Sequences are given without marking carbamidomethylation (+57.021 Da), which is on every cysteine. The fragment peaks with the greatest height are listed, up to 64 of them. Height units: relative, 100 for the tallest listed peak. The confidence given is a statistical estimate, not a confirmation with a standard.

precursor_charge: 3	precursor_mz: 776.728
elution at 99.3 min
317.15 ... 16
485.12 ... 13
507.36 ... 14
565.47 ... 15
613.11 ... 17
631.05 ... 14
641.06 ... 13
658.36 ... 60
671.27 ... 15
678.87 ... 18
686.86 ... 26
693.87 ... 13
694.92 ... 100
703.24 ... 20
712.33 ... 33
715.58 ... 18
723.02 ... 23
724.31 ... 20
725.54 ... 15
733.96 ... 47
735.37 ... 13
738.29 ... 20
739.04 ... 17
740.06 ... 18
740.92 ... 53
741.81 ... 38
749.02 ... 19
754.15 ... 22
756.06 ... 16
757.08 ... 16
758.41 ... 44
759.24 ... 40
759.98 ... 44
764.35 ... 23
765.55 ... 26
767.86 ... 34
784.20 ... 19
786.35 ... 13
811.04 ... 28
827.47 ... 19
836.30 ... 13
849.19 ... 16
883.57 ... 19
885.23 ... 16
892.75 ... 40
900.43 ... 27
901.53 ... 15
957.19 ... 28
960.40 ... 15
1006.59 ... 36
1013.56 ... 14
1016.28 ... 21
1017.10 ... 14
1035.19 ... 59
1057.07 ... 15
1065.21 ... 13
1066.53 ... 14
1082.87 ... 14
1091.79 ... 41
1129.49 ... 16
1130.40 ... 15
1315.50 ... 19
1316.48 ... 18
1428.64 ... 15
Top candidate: AQAWSDEDLLDALNQLEVGLK, 90%
Molecular formula: C102H162N26O36
Explained intensity: 35%
Bond coverage: 11 of 20
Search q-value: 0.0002
Neutral mass: 2327.162 Da
Residues whose order the peaks leave open: A1-Q2, A3-L9, D11-A12, L16-E17
Annotated peaks:
317.15,y3
507.36,y9²⁺
565.47,b10²⁺
658.36,y6
786.35,y7
836.30,b15²⁺
883.57,b16-H2O²⁺ or y8-NH3
885.23,b8-H2O
892.75,b16²⁺ or y16²⁺
900.43,y8
901.53,y8 isotope
957.19,b17²⁺
1006.59,b18²⁺
1013.56,y9
1016.28,b9
1017.10,b9 isotope
1035.19,b19²⁺
1065.21,y19²⁺
1091.79,b20²⁺
1129.49,b10
1315.50,b12
1316.48,b12 isotope
1428.64,b13

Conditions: Digested with trypsin. How were the ions fragmented? By CID. MS2 resolution: low (0.5 m/z tolerance).